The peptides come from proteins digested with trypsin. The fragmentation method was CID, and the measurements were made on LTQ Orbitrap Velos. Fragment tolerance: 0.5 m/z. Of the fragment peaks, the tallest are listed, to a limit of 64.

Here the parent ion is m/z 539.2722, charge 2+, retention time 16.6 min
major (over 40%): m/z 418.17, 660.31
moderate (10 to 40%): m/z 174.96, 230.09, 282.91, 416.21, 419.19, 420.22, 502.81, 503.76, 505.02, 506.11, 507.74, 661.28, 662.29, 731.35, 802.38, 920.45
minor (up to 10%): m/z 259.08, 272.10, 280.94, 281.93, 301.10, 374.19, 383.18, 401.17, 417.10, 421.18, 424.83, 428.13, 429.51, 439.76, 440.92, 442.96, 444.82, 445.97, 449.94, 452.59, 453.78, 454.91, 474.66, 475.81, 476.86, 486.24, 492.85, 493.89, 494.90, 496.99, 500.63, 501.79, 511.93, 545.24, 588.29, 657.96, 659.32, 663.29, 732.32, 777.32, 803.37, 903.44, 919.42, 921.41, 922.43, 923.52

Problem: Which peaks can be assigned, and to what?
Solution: 418.17 is y4 | 662.29 is y6 | 777.32 is y7 | 301.10 is b1 | 416.21 is b2 | 545.24 is b3 | 660.31 is b4 | 731.35 is b5 | 802.38 is b6 | 903.44 is b7 | 401.17 is y4-NH3 | 417.10 is b2+i | 419.19 is y4+i | 661.28 is b4+i | 663.29 is y6+i | 732.32 is b5+i | 803.37 is b6+i

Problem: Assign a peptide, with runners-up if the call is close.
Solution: [+229.1629]-ADEDAATR (99%)

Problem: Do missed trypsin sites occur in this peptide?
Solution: Missed cleavages: none.

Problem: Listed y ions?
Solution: y4, y6 and y7.